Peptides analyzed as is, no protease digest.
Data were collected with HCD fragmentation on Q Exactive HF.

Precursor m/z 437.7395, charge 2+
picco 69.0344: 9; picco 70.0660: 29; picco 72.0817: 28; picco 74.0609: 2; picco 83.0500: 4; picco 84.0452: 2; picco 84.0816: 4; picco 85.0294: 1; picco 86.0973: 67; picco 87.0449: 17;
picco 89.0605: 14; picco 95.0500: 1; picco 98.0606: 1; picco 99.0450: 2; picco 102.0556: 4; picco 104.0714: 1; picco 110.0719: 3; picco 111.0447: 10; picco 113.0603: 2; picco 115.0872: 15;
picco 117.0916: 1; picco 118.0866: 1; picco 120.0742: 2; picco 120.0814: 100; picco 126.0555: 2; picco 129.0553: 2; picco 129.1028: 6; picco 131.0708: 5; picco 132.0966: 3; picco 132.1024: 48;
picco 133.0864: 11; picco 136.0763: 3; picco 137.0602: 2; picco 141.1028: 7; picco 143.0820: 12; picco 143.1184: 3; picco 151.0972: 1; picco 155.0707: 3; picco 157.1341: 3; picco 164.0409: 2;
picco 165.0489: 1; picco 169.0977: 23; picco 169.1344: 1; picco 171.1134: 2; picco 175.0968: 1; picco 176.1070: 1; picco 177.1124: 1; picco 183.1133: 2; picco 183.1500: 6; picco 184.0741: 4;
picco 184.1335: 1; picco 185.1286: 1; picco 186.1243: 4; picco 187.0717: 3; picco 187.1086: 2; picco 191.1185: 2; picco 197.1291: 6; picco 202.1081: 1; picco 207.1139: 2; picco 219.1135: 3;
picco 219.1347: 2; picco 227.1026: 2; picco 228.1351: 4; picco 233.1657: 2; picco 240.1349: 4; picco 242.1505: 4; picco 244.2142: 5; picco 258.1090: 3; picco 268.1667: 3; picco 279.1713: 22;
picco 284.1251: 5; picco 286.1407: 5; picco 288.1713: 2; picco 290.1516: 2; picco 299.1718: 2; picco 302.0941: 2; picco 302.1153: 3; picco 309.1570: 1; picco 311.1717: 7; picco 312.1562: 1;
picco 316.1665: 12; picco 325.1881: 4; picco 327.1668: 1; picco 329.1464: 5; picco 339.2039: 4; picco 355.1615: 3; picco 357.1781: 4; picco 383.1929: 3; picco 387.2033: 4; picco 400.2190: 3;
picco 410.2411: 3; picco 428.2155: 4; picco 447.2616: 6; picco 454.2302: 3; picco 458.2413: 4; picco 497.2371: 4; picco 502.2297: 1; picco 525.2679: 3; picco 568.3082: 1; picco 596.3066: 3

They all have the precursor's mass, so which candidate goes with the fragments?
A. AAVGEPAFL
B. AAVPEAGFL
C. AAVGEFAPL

AAVGEPAFL, choice A.

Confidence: 98%
Identified fragments:
70.0660,P immonium
72.0817,V immonium
84.0452,E-H2O immonium
86.0973,L/I immonium
102.0556,E immonium
115.0872,a2
120.0814,F immonium
132.1024,y1
141.1028,PA-CO internal
143.0820,b2
143.1184,AV-CO internal
169.0977,PA internal
171.1134,AV internal
187.0717,GE internal
191.1185,AF-CO internal
219.1135,AF internal
227.1026,EP internal
228.1351,AVG internal
242.1505,b3
279.1713,y2
284.1251,GEP internal
286.1407,VGE internal
299.1718,b4
316.1665,PAF internal
355.1615,GEPA internal
357.1781,AVGE internal
383.1929,VGEP internal
400.2190,a5
428.2155,b5
447.2616,y4
525.2679,b6
568.3082,a7
596.3066,b7